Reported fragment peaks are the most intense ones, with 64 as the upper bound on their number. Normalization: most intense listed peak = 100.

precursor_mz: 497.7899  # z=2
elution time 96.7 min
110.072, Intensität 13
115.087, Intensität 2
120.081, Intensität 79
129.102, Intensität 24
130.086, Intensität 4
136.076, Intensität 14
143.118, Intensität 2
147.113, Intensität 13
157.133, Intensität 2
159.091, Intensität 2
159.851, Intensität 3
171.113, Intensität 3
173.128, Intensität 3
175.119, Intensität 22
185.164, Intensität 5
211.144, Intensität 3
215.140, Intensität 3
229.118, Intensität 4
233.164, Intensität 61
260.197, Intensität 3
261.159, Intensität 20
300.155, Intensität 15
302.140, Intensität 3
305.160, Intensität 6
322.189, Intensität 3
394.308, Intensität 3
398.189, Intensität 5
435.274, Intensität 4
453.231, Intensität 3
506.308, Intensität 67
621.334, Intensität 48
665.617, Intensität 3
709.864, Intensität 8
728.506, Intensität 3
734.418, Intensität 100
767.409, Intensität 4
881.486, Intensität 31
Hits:
1. LFLDALFR 99%
Modifications: none | Formula: C49H75N11O11 | Precursor error: +0.5 ppm | Cleavages seen: 7 of 7 | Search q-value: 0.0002 | From protein: Apolipophorins (LOC408961, A0A7M7SQ18) | Protein's organism: Apis mellifera
Annotation: 734.418 is y6 | 120.081 is imm F | 506.308 is y4 | 233.164 is a2 | 621.334 is y5 | 881.486 is y7 | 175.119 is y1 | 261.159 is b2 | 300.155 is internal LDA | 305.160 is y2-NH3 | 229.118 is internal LD | 435.274 is y3 | 322.189 is y2

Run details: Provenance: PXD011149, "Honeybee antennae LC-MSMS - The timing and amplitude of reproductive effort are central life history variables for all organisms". The sample originates from Apis mellifera. Peptides were produced with trypsin as the protease. Acquisition instrument: Q Exactive.